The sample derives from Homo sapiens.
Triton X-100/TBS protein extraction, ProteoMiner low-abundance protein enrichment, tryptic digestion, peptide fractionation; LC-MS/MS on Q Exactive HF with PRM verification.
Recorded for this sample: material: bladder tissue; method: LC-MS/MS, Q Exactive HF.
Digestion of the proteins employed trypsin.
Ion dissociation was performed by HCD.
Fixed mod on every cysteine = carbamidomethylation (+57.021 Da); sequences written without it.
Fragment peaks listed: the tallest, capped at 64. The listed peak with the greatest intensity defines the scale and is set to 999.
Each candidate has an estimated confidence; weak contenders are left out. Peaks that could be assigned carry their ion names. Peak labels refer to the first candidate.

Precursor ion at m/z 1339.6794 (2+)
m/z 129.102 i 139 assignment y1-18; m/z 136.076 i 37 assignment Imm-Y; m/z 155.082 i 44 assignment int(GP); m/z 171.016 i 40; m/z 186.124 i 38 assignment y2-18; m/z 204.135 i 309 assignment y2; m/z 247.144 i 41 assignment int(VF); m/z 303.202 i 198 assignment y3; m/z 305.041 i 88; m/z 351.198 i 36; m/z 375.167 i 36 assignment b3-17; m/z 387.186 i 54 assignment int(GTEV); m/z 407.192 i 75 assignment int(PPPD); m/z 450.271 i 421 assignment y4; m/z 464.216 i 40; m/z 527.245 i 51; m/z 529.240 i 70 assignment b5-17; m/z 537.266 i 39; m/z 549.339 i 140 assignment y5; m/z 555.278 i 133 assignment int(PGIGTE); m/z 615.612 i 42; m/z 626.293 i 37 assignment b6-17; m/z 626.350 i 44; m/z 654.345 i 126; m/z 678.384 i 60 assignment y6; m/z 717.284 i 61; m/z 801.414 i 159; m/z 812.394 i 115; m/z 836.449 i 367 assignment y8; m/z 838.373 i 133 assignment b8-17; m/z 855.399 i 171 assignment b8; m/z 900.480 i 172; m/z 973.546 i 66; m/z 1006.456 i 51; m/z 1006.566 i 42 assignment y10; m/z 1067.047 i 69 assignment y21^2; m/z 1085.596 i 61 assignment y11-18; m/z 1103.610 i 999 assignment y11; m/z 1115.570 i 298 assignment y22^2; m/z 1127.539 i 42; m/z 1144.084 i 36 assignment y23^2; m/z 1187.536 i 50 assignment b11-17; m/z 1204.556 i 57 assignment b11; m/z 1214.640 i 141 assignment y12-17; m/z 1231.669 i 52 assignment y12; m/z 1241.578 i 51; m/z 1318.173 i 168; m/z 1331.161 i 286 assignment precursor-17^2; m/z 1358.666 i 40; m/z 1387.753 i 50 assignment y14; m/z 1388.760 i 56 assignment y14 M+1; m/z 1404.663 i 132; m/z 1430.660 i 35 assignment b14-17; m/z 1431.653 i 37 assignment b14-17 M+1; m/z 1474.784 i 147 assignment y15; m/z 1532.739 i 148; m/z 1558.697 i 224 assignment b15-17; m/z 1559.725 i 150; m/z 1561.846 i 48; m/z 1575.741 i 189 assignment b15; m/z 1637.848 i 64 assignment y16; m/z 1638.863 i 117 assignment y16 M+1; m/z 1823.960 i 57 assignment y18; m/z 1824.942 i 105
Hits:
1. (+43.01)-KYGGPPPDSVYSGVQPGIGTEVFVGK | secure
Mods: carbamylation on the N-terminus
Calculated mass: 2677.3388 Da
Precursor mass error: +2.0 ppm
Share of listed intensity explained: 73%
Neutral mass: 2677.344 Da